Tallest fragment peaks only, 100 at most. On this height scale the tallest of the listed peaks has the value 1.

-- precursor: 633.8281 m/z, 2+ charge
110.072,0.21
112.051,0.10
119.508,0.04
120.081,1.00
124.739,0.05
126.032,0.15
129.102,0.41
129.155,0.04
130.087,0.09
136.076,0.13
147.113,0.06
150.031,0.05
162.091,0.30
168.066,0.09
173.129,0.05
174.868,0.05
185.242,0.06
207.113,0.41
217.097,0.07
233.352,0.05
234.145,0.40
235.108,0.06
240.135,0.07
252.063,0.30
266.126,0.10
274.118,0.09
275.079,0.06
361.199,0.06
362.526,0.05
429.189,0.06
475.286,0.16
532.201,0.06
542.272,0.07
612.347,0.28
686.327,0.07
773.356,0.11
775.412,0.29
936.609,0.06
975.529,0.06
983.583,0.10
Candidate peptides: {"FSGSIYHQISK": "near certain, 99%"}
Molecular formula: C58H87N15O17; Explained intensity: 67%; From protein: Voltage-dependent anion-selective channel protein 2 (A0A913WQV4); Position in protein: 191-201; Organism: Exaiptasia diaphana
What each peak is: 147.113 -> y1; 234.145 -> y2; 475.286 -> y4; 612.347 -> y5; 775.412 -> y6; 975.529 -> y8; 235.108 -> b2; 129.102 -> y1-H2O; 130.087 -> y1-NH3; 217.097 -> b2-H2O; 274.118 -> b3-H2O; 207.113 -> a2; 266.126 -> internal HQ; 429.189 -> internal YHQ; 542.272 -> internal IYHQ; 110.072 -> immonium H; 120.081 -> immonium F; 136.076 -> immonium Y

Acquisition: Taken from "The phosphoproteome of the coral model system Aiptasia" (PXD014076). The analysed material came from Exaiptasia diaphana. Experimental condition: material: whole anemones; extract: TiO2 phosphopeptide enrichment after high pH fractionation. Proteolysis was carried out with trypsin. Charge deconvolution was applied to those fragments whose charge was readable.